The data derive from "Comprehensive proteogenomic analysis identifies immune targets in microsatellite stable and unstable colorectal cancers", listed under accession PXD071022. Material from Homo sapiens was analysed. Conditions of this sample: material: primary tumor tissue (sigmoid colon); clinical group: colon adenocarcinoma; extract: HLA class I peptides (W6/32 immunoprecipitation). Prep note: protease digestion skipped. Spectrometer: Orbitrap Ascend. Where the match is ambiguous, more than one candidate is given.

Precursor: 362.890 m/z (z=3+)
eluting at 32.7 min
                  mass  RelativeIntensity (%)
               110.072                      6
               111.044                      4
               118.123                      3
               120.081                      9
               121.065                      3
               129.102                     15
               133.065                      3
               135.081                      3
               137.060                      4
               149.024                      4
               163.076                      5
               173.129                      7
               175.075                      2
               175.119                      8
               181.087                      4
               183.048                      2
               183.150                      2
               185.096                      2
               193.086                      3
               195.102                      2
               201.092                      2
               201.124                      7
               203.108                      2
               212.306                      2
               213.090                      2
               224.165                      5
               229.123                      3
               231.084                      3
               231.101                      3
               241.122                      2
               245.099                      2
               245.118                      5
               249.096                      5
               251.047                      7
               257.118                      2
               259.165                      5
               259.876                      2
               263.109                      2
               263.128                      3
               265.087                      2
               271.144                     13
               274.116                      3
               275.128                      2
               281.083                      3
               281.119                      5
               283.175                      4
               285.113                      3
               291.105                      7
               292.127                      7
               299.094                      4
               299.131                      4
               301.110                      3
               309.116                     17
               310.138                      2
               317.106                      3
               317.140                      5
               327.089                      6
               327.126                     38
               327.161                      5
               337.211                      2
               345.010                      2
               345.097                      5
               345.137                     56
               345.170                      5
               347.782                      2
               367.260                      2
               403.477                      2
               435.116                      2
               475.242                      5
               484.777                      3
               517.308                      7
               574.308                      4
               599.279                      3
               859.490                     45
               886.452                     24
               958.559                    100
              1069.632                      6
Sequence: KVWRGTLAR
Estimated confidence: 95%
Theoretical neutral mass: 1085.6458 Da
Bonds covered: 5 of 8
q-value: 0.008
Organism: Homo sapiens
Neutral mass: 1085.648 Da
Marked peaks: 175.119 (y1+) | 517.308 (y5+) | 337.211 (y6++) | 859.490 (y7+) | 958.559 (y8+)